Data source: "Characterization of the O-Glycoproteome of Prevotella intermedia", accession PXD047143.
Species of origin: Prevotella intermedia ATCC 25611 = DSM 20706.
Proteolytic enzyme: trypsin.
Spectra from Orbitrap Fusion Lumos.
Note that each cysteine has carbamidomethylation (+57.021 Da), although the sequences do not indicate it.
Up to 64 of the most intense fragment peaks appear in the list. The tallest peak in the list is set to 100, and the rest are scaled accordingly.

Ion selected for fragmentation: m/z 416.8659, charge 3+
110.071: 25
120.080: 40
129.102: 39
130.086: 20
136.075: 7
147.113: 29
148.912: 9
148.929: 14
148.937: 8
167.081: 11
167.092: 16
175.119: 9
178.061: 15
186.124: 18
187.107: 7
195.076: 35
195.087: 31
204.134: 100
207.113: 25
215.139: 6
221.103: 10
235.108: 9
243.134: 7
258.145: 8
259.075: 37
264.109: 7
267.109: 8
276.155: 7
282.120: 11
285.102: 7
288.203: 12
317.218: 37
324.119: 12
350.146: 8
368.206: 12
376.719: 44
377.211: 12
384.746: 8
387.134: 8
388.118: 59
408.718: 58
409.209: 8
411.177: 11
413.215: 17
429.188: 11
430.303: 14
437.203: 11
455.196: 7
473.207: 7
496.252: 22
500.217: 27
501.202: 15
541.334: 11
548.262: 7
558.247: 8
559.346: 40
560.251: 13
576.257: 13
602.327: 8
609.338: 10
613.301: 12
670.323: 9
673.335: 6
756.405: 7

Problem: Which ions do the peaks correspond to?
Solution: 147.113 = y1, 276.155 = y2, 413.215 = y3, 207.113 = y3 2+, 560.251 = y4, 673.335 = y5, 195.087 = b2, 282.120 = b3, 429.188 = b4, 576.257 = b5, 129.102 = y1-H2O, 130.086 = y1-NH3, 258.145 = y2-H2O, 496.252 = y4-CH4SO, 609.338 = y5-CH4SO, 756.405 = y6-CH4SO, 264.109 = b3-H2O, 411.177 = b4-H2O, 558.247 = b5-H2O, 167.092 = a2, 548.262 = a5, 110.071 = imm. H, 120.080 = imm. F

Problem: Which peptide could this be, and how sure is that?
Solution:
1) GHSFFIM(+15.99)HEK (confidence 99%)

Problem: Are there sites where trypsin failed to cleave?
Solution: There are none.

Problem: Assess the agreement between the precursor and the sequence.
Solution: With a calculated m/z of 416.8659, the error comes to +0.1 ppm.